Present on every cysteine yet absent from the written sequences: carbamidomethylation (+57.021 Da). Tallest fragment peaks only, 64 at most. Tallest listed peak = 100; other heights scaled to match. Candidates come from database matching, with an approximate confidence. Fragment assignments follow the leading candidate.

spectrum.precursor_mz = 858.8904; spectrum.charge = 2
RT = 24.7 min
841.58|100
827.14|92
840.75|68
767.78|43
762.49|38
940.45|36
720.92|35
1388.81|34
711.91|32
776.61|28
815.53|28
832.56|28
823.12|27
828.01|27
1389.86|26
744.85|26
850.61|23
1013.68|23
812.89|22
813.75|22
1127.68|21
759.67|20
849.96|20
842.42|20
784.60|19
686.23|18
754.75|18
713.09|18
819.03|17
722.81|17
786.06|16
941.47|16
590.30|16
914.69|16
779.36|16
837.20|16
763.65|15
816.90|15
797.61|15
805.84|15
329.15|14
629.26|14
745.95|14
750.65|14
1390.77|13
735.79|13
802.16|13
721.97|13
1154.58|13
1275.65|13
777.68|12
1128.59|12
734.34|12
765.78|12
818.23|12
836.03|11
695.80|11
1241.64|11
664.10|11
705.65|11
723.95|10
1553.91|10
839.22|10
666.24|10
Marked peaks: 329.15 (y2), 590.30 (y5), 711.91 (y13-H2O²⁺), 720.92 (y13²⁺), 776.61 (b14²⁺), 849.96 (p-H2O²⁺), 914.69 (b8), 940.45 (y8), 941.47 (y8 13C), 1013.68 (b9), 1127.68 (b10), 1128.59 (b10 13C), 1154.58 (y10), 1241.64 (b12), 1388.81 (b13), 1389.86 (b13 13C), 1553.91 (y14)
Peptide: YITGQTIHVNGGM(+15.99)YM(+15.99) (confidence 99%)
Modifications: oxidation on M13 and oxidation on M15 | Mass error: +0.9 ppm | Bonds covered: 10 of 14 | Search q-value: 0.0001 | Taxon: Staphylococcus aureus | Neutral mass: 1715.766 Da

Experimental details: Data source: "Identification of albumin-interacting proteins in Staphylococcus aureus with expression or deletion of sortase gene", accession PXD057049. Taxon: Staphylococcus aureus. The sample: genotype: wild type; treatment: albumin bait; extract: albumin pull-down. The proteins were cleaved with trypsin. For these measurements the instrument was LTQ Orbitrap Elite and fragmentation was done by CID. The fragment scans are low resolution (about ±0.5 m/z).